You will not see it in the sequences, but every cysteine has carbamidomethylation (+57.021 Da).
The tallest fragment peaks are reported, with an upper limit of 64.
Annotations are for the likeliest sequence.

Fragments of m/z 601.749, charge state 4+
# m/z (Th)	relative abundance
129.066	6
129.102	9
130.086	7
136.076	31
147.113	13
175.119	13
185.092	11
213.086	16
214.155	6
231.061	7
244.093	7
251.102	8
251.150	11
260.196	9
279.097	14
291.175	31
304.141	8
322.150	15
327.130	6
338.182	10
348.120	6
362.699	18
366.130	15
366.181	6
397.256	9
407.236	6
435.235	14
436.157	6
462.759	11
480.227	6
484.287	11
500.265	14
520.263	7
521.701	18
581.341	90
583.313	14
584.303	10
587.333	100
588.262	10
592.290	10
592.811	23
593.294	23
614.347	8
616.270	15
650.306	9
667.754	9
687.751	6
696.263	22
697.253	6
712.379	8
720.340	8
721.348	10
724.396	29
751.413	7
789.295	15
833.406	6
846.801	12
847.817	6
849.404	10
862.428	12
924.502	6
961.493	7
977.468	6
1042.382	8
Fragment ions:
ion	m/z
y1-H2O+	129.102
y1-NH3+	130.086
immonium Y	136.076
y1+	147.113
a2+	185.092
b2+	213.086
internal GAD	244.093
y2+	260.196
y5++	291.175
internal PSH-H2O	304.141
internal PSH	322.150
b3+	327.130
internal SHI	338.182
y3+	397.256
internal PSHI	435.235
y4+	484.287
b9++	521.701
y5+	581.341
b11++	667.754
b12-NH3++	687.751
b12++	696.263
y6+	712.379
b14++	789.295
b15++	846.801
b9+	1042.382
First choice: PDNGNYEHDYEGADDMPSHIK
Confidence in the match: confident, 99%
PTMs: none; Theoretical neutral mass: 2402.9710 Da; Cleavages seen: 12 of 20; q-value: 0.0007; Source protein: UPF0047 protein YjbQ (yjbQ, P0AF49); Residues: 72-92; Specificity: one end was not made by the enzyme

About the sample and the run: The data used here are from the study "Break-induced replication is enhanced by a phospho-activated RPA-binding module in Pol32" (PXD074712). The study covers Escherichia coli and Saccharomyces cerevisiae. Trx-Pol32 RBM kinase reactions were reduced with TCEP, alkylated with iodoacetamide, desalted, digested with trypsin, cleaned up on C18, with optional TiO2 phosphopeptide enrichment. nanoLC on PepMap Neo C18, Orbitrap Exploris 480 with FAIMS, DDA HCD. Sample conditions: material: recombinant Trx-Pol32 RBM (aa 248-264) fusion protein expressed in E. coli; treatment: in vitro kinase reaction with TAP-tagged Cka2. Protease for the digest: trypsin. The mass spectrometer used was Orbitrap Exploris 480, with HCD as the fragmentation method.